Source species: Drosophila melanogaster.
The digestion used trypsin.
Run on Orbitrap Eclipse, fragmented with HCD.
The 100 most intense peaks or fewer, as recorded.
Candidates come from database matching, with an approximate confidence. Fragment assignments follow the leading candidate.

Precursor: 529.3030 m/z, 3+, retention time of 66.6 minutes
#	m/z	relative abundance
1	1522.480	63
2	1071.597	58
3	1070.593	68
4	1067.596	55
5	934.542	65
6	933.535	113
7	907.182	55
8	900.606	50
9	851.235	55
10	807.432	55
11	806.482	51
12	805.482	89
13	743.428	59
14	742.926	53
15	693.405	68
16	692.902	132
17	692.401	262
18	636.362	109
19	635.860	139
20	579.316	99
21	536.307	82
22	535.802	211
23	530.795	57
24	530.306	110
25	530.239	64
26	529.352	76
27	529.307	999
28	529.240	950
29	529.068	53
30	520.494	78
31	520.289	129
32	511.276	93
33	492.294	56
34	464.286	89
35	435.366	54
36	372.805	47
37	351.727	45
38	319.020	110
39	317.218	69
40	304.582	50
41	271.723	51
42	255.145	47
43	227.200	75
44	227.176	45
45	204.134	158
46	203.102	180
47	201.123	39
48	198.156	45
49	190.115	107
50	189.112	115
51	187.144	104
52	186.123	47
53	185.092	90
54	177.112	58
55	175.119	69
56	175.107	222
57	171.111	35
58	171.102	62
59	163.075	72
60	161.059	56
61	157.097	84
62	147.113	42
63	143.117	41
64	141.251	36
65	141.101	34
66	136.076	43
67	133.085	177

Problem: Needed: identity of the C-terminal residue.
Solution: Lysine (K)

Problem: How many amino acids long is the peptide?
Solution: Residues: 14.

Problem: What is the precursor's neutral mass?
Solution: 1584.887 Da [(m/z − 1.00728) × 3].

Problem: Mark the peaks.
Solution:
- 147.113: y1
- 204.134: y2
- 317.218: y3
- 464.286: y4
- 579.316: y5
- 692.401: y6
- 805.482: y7
- 933.535: y8
- 1070.593: y9
- 535.802: y9++
- 635.860: y11++
- 742.926: y13++
- 203.102: b2
- 186.123: y2-H2O
- 185.092: b2-H2O
- 175.107: a2
- 143.117: internal-LG-CO
- 171.111: internal-LG
- 201.123: internal-IS
- 227.176: internal-LI
- 492.294: internal-IHQL
- 536.307: y9++ iso1
- 636.362: y11++ iso1
- 693.405: y6 iso1
- 743.428: y13++ iso1
- 806.482: y7 iso1
- 934.542: y8 iso1
- 1071.597: y9 iso1

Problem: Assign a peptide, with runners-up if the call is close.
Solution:
1) TTISIHQLIDFLGK (confidence 0.99)

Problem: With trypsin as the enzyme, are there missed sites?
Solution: The peptide contains none.

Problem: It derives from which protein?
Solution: Leukotriene A(4) hydrolase (pepCG10602, Q9VJ39), residues 563 to 576 (shared; other genes: 1).